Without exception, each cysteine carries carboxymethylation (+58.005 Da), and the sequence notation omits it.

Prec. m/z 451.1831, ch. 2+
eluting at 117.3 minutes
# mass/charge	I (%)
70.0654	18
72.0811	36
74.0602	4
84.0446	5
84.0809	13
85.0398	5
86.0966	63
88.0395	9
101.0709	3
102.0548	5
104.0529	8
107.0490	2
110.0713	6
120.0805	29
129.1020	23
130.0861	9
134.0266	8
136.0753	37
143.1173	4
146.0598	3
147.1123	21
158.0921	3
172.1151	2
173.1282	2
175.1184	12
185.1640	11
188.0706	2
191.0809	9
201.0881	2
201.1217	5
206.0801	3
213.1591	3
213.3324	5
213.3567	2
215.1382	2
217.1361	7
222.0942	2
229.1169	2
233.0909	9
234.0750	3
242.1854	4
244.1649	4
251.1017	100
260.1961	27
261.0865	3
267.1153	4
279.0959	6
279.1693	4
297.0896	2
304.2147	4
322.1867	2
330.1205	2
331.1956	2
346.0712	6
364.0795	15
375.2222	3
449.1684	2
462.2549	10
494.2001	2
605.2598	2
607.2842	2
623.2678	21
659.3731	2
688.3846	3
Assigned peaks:
147.1123: y1
260.1961: y2
375.2222: y3
462.2549: y4
623.2678: y5
279.0959: b2
129.1020: y1-H2O
130.0861: y1-NH3
242.1854: y2-H2O
605.2598: y5-H2O
261.0865: b2-H2O
88.0395: a1
251.1017: a2
201.1217: internal DL-CO
229.1169: internal DL
346.0712: internal CSD-H2O
364.0795: internal CSD
84.0809: imm K-NH3
86.0966: imm L/I
136.0753: imm Y
Peptide: DYCSDLK
Confidence: very strong, 99%
Not ruled out: none close
PTMs: only the fixed ones
Chemical formula: C37H56N8O16S
Calculated monoisotopic mass: 900.3535 Da
Intensity explained: 60%
Bond coverage: 5 of 6
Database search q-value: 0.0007
Observed mass: 900.352 Da

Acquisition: The study's record names Callithrix jacchus and Mus musculus. Digested with trypsin. The measurements used Q Exactive HF-X as the mass spectrometer and HCD for fragmentation.